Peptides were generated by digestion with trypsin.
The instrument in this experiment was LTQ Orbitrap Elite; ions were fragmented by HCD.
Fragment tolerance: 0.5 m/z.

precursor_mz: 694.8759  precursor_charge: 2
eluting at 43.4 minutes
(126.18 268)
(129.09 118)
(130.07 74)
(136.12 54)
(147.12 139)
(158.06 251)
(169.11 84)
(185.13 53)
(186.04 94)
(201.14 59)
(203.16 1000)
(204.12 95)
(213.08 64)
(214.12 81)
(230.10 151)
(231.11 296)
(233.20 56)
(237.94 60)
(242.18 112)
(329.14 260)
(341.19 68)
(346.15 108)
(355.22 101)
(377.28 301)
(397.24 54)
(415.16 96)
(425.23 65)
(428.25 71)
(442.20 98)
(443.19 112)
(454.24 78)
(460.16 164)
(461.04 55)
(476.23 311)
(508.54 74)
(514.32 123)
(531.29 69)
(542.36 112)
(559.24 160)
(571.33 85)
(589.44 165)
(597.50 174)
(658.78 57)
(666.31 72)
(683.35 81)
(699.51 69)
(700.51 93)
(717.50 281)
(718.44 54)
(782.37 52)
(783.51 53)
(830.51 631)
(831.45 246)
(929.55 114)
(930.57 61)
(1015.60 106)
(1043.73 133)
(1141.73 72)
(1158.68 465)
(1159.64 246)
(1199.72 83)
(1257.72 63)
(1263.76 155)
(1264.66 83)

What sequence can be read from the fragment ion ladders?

Precursor record: m/z 694.8759 | charge 2+ | neutral mass 1387.737 Da.

From the C-terminus, the y series, with water plus one proton (19.018) as its origin:
y1 147.12: +128.10 = K/Q
y3 377.28: +230.16 = possibly D + D, or E + T, or M + V (order not shown)
y4 476.23: +98.95 = V
y5 589.44: +113.21 = L/I
y6 717.50: +128.06 = K/Q
y7 830.51: +113.01 = L/I
y8 929.55: +99.04 = V
y9 1043.73: +114.18 = N
y10 1158.68: +114.95 = D
y11 1257.72: +99.04 = V
The gap from the last y ion to the whole peptide (MH+) is 131.02, which corresponds to M

Start at 1.007 (a proton) and follow the b series from the N-terminus:
b2 231.11: +230.10 = possibly D + D, or E + T, or M + V (order not shown)
b3 346.15: +115.04 = D
b4 460.16: +114.01 = N
b5 559.24: +99.08 = V

Partial sequence: MVDNVL(K/Q)LV<230.16>(K/Q). L is written for L/I.

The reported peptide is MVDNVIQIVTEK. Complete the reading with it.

TE accounts for the 230.16 gap (calc. 230.090).
Whole peptide: calculated 1387.738 Da, measured 1387.737.

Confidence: high
Fragment assignments: a2 203.16, y7 830.51, y10 1158.68, y4 476.23, y3 377.28, b2 231.11, y6 717.50, b3-NH3 329.14, y7 iso1 831.45, y10 iso1 1159.64, y5 589.44, b4 460.16, b5 559.24, y1 147.12, y9 1043.73, y1-H2O 129.09, y8 929.55, b4-NH3 443.19, b5-NH3 542.36, b3 346.15, b4-H2O 442.20, y5-H2O 571.33, b2-NH3 214.12, y10-NH3 1141.73, y6-H2O 699.51, a5 531.29, b2-H2O 213.08, y11 1257.72, y8 iso1 930.57, b4 iso1 461.04, y6 iso1 718.44, b7-NH3 783.51, b7-H2O 782.37